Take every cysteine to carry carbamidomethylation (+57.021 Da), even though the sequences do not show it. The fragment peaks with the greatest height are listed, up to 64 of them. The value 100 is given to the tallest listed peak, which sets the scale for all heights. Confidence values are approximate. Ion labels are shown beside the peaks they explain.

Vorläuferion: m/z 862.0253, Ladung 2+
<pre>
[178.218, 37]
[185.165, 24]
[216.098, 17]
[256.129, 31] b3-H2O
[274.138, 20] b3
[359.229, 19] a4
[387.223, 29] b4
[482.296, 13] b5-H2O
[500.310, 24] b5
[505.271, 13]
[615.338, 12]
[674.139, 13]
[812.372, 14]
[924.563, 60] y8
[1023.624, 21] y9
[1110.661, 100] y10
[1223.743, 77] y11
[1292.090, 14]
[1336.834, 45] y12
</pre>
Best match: TTALLLSVSHLVLVTR (90%)
Theoretical neutral mass: 1722.0404 Da
Share of listed intensity explained: 76%
Backbone bonds with an ion: 6 of 15
Order not shown by the fragments: T1-A3, S9-R16

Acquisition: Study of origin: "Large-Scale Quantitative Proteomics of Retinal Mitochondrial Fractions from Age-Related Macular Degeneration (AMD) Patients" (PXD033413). The sample was obtained from Homo sapiens. Recorded for this sample: material: retinal pigment epithelium, organelle-enriched fraction; clinical group: no AMD (Minnesota Grading System stage 1). The sample was digested using trypsin. Data acquired on Orbitrap Fusion Lumos.